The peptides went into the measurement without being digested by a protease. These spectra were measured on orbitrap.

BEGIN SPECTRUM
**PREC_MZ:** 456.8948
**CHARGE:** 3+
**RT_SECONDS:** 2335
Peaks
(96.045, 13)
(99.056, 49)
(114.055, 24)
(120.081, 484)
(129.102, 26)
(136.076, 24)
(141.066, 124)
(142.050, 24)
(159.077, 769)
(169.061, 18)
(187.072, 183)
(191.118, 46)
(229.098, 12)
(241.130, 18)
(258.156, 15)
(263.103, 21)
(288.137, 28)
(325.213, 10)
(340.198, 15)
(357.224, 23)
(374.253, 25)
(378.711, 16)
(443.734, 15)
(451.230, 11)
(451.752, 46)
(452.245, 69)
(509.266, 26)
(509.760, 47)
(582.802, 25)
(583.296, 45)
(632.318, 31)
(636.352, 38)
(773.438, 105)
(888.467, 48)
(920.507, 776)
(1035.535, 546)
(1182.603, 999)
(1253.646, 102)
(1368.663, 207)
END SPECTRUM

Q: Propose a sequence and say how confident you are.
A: DAFDQRGKREF
Match probability: 99%

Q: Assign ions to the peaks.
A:
451.230,y3
636.352,y5
920.507,y7
1035.535,y8
1182.603,y9
1253.646,y10
187.072,b2
451.752,y7-H2O^2
452.245,y7-NH3^2
509.266,y8-H2O^2
509.760,y8-NH3^2
582.802,y9-H2O^2
583.296,y9-NH3^2
169.061,b2-H2O
159.077,a2
1368.663,precursor
263.103,internal-FD
120.081,F immonium

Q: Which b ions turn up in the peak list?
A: b2.

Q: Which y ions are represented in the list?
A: y3, y5, y7, y8, y9 and y10.

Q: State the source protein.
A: Intracellular hyaluronan-binding protein 4 (HABP4, Q5JVS0), residues 206 to 216.

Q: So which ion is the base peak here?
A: The signal at m/z 1182.603 corresponds to y9, namely the last 9 residues (FDQRGKREF), charge 1+.